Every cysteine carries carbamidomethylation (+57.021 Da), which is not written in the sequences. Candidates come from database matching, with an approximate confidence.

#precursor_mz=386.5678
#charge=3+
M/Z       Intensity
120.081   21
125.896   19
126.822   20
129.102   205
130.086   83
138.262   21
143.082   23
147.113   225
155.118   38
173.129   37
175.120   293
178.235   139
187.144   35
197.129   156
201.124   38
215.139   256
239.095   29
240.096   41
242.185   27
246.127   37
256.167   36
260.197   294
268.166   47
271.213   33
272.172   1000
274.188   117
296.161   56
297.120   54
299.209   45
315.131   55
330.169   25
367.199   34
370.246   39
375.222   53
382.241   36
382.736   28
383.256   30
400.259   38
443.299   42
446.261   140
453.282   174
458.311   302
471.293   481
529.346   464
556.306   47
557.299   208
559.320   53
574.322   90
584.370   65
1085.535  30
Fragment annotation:
147.113,y1 +K
260.197,y2 +I
375.222,y3 +D
446.261,y4 +A
574.322,y5 +Q
299.209,b3 +KGI
400.259,b4 +T
471.293,b5 +A
584.370,b6 +L
129.102,y1-H2O
130.086,y1-NH3
242.185,y2-H2O
556.306,y5-H2O
557.299,y5-NH3
382.241,b4-H2O
453.282,b5-H2O
271.213,a3
443.299,a5
315.131,int. QAD
Candidate peptides:
- KGITALQADIK - 99%
PTMs: none; Chemical formula: C51H92N14O16; Precursor error: -0.0 ppm; Explained intensity: 40%; Protein: polyribonucleotide nucleotidyltransferase (LOC113504870, A0A7E5WSM3); Taxon: Trichoplusia ni; Observed mass: 1156.682 Da; Residues whose order the peaks leave open: K1-I3

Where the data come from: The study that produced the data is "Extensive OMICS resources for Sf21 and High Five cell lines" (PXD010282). Species in the dataset: Spodoptera frugiperda and Trichoplusia ni. Sample conditions: strain: High Five; material: cells; extract: tryptic peptides, high pH reversed-phase prefractionated; method: MaxQuant Andromeda peak list, HCD FTMS. Digest: trypsin. Multiply charged fragments may be listed at their singly charged m/z, since the data were charge-deconvoluted.